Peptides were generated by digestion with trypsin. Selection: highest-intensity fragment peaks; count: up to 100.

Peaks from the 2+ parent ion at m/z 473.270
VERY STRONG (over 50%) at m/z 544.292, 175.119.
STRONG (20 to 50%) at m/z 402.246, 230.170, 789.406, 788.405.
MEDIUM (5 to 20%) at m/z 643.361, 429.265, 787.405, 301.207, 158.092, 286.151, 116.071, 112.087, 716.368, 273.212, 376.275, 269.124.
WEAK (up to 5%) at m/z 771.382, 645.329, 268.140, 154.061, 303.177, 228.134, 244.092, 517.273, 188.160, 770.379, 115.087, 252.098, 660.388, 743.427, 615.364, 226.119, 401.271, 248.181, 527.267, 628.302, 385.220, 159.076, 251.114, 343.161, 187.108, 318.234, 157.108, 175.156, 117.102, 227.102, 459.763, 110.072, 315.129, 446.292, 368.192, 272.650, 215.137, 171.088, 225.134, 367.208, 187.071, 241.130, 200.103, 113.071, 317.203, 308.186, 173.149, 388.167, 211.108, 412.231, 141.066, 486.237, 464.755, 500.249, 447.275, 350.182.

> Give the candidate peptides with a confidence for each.
(+229.16)-AQDVAGR [near certain]

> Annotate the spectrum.
y1 +R = 175.119; y3 +AG = 303.177; y4 +V = 402.246; y5 +D = 517.273; y6 +Q = 645.329; b1 +(+229.16)-A = 301.207; b2 +Q = 429.265; b3 +D = 544.292; b4 +V = 643.361; y1-H2O = 157.108; y1-NH3 = 158.092; y3-NH3 = 286.151; y4-NH3 = 385.220; y5-NH3 = 500.249; y6-NH3 = 628.302; b3-NH3 = 527.267; a1 = 273.212; a2 = 401.271; a4 = 615.364; precursor-NH3²⁺ = 464.755; int(VAG) = 228.134; int(QD) = 244.092; int(QDV) = 343.161; R-NH3 immonium = 112.087; whole tag = 230.170

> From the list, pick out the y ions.
y1, y3, y4, y5 and y6.

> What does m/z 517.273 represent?
m/z 517.273 represents y5, namely the last 5 residues (DVAGR), charge 1+.

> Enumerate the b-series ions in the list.
b1, b2, b3 and b4.